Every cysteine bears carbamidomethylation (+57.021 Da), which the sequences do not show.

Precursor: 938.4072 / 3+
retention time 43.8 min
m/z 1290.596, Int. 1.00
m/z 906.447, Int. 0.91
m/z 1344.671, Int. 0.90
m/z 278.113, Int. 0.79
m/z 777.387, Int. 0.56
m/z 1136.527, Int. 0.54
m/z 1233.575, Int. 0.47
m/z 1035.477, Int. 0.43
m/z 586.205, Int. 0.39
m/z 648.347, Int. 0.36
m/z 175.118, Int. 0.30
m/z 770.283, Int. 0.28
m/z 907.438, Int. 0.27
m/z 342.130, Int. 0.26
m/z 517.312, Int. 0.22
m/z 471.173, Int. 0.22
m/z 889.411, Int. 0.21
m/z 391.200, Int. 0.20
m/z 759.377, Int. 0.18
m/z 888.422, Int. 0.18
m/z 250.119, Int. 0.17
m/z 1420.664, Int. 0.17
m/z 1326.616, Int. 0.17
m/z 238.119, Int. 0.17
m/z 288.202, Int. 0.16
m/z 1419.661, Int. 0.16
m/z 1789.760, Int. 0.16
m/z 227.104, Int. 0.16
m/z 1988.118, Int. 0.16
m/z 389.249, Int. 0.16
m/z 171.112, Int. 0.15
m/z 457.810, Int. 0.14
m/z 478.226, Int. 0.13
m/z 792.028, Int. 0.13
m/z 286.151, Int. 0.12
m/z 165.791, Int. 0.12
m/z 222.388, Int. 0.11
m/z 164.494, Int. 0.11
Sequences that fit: {"YNLSPSPEDEDFEGPTEEEMQTLR": "99%"}
Formula: C119H177N29O48S; Mass error: -0.8 ppm; Explained intensity: 70%; Backbone bonds with an ion: 17 of 23; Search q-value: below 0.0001; Protein's organism: Saccharomyces cerevisiae; Observed mass: 2812.200 Da; Order not shown by the fragments: Y1-N2, P5-P7, D9-F12
Assigned peaks: 175.118 is y1, 288.202 is y2, 389.249 is y3, 517.312 is y4, 648.347 is y5, 777.387 is y6, 906.447 is y7, 1035.477 is y8, 1136.527 is y9, 1233.575 is y10, 1290.596 is y11, 1419.661 is y12, 278.113 is b2, 391.200 is b3, 478.226 is b4, 759.377 is b7, 888.422 is b8, 889.411 is y7-NH3, 250.119 is a2, 227.104 is PE internal, 342.130 is PED internal, 471.173 is PEDE internal, 1420.664 is y12+i

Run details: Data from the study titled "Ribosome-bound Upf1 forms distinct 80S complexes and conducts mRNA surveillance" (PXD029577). The origin of the sample is Saccharomyces cerevisiae. RNase I-digested lysates; anti-FLAG immunopurification of ribosomes; sucrose cushion pelleting; short SDS-PAGE, in-gel trypsin digestion; nanoLC C18 reversed-phase, 60 min gradient; data-dependent HCD MS/MS on Orbitrap Fusion Lumos or Q Exactive. The sample: method: Orbitrap Fusion Lumos, C-terminal FLAG tag dataset. Digestion enzyme: trypsin.